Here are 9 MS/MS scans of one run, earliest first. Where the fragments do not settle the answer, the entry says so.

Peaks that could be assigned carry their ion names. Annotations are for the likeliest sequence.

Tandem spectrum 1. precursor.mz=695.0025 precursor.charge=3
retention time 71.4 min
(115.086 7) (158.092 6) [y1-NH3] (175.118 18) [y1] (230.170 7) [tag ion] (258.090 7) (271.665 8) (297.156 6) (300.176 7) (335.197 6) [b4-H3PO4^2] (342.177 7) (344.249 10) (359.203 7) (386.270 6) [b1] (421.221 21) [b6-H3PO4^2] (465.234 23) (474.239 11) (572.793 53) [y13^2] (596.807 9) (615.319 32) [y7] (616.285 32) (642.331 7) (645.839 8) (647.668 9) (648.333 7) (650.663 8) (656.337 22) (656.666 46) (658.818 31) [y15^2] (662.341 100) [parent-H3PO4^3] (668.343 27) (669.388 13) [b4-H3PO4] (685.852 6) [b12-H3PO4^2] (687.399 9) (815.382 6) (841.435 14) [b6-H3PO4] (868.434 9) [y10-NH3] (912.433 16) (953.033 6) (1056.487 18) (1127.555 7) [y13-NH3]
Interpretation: (tmt)-RVS(ph)DGDGTTGGRPSAAGGR
Confidence: 90%
Chemical formula: C76[13C]4H137N29[15N]O33P
Protein: Aurora kinase (CHLRE_12g529550v5, Q9LLJ1)
Residues whose order the peaks leave open: V2-D4, G5-D6, G7-R12, P13-G18

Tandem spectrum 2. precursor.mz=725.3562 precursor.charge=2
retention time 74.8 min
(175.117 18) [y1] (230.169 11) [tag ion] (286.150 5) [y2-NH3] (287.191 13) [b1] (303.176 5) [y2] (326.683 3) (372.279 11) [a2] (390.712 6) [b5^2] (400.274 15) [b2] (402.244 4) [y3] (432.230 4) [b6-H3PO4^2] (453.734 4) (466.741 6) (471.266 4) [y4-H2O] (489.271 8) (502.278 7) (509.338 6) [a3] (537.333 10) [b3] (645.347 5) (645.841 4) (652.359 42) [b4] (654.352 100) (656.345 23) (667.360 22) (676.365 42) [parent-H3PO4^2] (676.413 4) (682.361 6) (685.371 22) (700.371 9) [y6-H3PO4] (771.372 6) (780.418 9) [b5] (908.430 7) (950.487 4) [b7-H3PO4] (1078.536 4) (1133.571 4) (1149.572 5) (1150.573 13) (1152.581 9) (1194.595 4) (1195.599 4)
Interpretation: (tmt)-GLHDQT(ph)SVQR
Confidence: 70%
Runners-up: (tmt)-GLHDQTS(ph)VQR [30%]
The peaks do not settle the modification site.
Protein: Protein kinase domain-containing protein (CHLRE_01g002550v5, A0A2K3E4T2)

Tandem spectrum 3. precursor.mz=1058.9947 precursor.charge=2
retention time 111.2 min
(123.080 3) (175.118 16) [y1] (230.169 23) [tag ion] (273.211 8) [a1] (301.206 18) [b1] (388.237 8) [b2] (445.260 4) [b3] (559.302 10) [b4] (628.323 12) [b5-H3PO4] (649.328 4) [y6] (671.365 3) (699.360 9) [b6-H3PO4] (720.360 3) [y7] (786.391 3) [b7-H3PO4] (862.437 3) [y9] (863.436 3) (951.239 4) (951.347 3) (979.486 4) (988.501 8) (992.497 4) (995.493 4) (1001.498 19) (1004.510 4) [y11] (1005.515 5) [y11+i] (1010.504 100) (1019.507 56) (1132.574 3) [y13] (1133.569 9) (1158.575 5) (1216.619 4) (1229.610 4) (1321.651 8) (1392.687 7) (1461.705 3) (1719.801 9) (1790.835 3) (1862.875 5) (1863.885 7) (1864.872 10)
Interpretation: (tmt)-ASGNS(ph)ASTGAAAAAAGTTSQR
Confidence: 70%
Runners-up: (tmt)-ASGNSAS(ph)TGAAAAAAGTTSQR [20%]; (tmt)-ASGNSAST(ph)GAAAAAAGTTSQR [5%]
The peaks do not settle the modification site.
Protein: Guanylate cyclase domain-containing protein (CHLRE_14g624450v5, A0A2K3CYA8)

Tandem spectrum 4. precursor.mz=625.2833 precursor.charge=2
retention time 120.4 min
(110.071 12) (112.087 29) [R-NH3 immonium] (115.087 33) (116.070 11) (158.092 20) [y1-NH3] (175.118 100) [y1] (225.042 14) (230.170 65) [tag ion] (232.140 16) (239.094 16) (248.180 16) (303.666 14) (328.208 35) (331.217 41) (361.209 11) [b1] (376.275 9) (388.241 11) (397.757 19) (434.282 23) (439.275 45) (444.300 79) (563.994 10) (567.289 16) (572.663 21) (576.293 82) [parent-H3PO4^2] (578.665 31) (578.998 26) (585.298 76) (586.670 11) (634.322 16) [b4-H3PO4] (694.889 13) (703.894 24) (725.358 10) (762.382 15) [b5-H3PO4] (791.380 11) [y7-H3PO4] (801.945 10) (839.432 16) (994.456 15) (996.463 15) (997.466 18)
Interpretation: (tmt)-MGS(ph)FQQSR
Confidence: 85%
Runners-up: (tmt)-MGSFQQS(ph)R [15%]
The peaks do not settle the modification site.
Chemical formula: C46[13C]4H82N14[15N]O18PS
Protein: Uncharacterized protein (CHLRE_13g603050v5, A0A2K3D186)
Residues whose order the peaks leave open: G2-S7

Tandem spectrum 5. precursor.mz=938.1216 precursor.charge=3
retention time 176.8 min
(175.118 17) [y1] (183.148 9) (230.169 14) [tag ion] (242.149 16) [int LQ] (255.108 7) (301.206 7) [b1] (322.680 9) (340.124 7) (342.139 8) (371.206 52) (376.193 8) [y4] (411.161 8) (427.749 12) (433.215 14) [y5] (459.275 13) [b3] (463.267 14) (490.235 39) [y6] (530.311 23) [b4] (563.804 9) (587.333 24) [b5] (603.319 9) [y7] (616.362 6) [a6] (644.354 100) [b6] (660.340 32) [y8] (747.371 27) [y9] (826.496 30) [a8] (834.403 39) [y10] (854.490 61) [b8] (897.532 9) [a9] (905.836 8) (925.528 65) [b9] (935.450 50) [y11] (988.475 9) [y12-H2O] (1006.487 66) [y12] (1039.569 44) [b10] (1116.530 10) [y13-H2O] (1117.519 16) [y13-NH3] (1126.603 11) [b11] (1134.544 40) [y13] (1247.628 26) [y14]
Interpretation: (tmt)-AGTAGGPLANSSGS(ph)GALQATSSGLGGGGSR
Confidence: 55%
Runners-up: (tmt)-AGTAGGPLANSS(ph)GSGALQATSSGLGGGGSR [40%]
The peaks do not settle the modification site.
Protein: Guanylate cyclase domain-containing protein (CHLRE_01g030500v5, A0A2K3E6N8)

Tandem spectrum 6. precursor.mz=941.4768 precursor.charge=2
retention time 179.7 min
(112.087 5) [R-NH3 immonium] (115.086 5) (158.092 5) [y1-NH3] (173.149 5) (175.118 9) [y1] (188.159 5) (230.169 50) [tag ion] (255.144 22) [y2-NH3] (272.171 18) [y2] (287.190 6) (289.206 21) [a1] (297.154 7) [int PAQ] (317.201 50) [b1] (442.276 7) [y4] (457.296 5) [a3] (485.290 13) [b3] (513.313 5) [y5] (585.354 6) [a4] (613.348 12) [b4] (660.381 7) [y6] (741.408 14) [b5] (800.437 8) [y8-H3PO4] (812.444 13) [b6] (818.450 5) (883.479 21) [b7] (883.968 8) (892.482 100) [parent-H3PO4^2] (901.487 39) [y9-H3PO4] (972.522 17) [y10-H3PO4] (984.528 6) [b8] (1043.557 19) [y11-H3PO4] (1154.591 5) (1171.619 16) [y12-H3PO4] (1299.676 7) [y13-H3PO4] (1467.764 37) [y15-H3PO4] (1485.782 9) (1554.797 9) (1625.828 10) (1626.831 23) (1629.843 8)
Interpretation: (tmt)-SPAQQAATAS(ph)FAGLPR
Confidence: 95%
Chemical formula: C76[13C]4H130N22[15N]O27P
Protein: Uncharacterized protein (CHLRE_08g375050v5, A8IZF3)
Residues whose order the peaks leave open: P2-A3, A9-S10, G13-L14

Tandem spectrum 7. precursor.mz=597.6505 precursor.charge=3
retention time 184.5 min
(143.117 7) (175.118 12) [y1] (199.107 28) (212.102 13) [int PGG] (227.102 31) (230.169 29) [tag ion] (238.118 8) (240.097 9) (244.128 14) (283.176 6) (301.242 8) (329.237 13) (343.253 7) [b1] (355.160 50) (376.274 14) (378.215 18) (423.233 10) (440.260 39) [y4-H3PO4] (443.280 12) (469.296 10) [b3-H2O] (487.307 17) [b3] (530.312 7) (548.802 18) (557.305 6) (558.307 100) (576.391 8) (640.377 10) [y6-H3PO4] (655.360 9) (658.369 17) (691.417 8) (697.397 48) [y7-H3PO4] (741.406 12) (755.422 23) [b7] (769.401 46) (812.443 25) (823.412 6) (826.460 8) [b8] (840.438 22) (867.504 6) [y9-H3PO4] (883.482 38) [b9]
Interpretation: (tmt)-LGSPGGGAGIGSIPVS(ph)R
Confidence: 98%
Chemical formula: C71[13C]4H129N21[15N]O26P
Protein: Cilia- and flagella-associated protein 69 ARM repeats domain-containing protein (CHLRE_03g168200v5, A0A2K3DWV9)
Residues whose order the peaks leave open: G2-S3, P4-G7, I10-S16

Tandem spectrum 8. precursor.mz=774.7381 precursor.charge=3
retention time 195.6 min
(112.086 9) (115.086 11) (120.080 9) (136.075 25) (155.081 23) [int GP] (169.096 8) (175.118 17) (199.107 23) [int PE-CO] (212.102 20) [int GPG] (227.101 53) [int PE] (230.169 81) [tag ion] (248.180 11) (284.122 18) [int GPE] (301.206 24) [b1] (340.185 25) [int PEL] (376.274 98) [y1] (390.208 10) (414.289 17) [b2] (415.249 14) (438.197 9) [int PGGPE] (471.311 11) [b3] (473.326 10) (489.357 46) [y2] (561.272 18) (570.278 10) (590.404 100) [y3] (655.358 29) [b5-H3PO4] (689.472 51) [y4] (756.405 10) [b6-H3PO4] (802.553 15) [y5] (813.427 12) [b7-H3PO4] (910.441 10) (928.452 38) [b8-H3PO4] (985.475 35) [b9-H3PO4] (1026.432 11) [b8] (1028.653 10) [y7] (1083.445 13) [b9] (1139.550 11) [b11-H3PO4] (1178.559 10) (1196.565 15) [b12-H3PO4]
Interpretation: (tmt)-ALGS(ph)DTGDGPGGPELVTIK(tmt)
Confidence: 85%
Runners-up: (tmt)-ALGSDT(ph)GDGPGGPELVTIK(tmt) [15%]
The peaks do not settle the modification site.
Chemical formula: C92[13C]8H167N22[15N]2O36P
Protein: Cilia- and flagella-associated protein 43 (CHLRE_16g691440v5, A0A2K3CWA0)
Residues whose order the peaks leave open: S4-D8, P10-G12, P13-E14

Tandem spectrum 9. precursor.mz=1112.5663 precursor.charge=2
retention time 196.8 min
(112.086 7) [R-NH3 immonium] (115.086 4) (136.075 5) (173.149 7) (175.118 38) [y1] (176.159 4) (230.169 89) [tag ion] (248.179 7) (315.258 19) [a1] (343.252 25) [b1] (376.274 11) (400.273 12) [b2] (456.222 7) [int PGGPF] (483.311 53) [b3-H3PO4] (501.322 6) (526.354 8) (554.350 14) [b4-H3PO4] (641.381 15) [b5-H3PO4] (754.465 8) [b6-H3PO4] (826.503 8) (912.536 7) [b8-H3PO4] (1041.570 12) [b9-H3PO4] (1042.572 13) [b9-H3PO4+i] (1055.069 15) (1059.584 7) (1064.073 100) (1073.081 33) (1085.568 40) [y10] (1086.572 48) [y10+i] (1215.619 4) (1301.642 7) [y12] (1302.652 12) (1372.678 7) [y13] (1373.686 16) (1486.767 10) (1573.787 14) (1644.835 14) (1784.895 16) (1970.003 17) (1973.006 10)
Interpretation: (tmt)-LGT(ph)ASLASEPGGPFINVER
Confidence: 60%
Runners-up: (tmt)-LGTAS(ph)LASEPGGPFINVER [40%]
The peaks do not settle the modification site.
Protein: Uncharacterized protein (CHLRE_16g666500v5, A0A2K3CTW3)

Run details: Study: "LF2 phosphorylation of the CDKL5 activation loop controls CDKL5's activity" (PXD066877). Species sampled: Chlamydomonas reinhardtii. The study asks how the kinase CDKL5 (LF5) is activated by LF2 and how its loss changes cilia in Chlamydomonas. Purified flagella from wild type and lf5 mutant cells, along with CDKL5 mutant and rescued strains, were compared by TMT-labelled proteomics and phosphoproteomics. Each run holds a TMT mix of several strains. Sample conditions: method: TMT 6-plex, Q Exactive Plus. enzyme=trypsin. Ion dissociation was performed by HCD.